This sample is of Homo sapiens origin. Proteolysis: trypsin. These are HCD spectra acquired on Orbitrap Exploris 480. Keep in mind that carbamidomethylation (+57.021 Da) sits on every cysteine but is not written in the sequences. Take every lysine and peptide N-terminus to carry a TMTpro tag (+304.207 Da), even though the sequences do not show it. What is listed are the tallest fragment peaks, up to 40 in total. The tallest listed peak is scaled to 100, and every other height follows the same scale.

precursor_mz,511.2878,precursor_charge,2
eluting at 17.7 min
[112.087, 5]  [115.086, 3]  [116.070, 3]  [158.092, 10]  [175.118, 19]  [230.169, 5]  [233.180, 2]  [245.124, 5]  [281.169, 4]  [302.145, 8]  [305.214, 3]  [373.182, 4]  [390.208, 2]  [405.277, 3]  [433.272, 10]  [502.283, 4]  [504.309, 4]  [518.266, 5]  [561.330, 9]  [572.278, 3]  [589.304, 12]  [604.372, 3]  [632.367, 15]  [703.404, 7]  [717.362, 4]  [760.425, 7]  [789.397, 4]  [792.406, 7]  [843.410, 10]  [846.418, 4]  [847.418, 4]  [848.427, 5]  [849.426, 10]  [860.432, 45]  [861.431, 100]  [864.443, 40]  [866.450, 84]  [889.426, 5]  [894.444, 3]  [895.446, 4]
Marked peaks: y(1) 175.12, b(4) 632.37, y(7) 589.30, b(1) 433.27, y(1)-17 158.09, b(3) 561.33, y(3)-17 302.15, b(5) 703.40, b(6) 760.43, y(6) 518.27, Imm-R-17 112.09, y(2)-17 245.12, parent-18^2+ 502.28, b(2) 504.31, y(4)-17 373.18, a(4) 604.37, intact tag 305.21, a(1) 405.28, y(7)-17 572.28, y(4) 390.21
Likeliest peptide: QAGAAGSR
Probability correct: 0.99
Other candidates: none
Modified residues: only the fixed ones; Theoretical neutral mass: 1020.5637 Da; Error: -2.6 ppm; Share of listed intensity explained: 29%; Bond coverage: 7 of 7; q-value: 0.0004; From protein: Inter-alpha-trypsin inhibitor heavy chain H4 (ITIH4, Q14624); Position in protein: 650-657; Protein's organism: Homo sapiens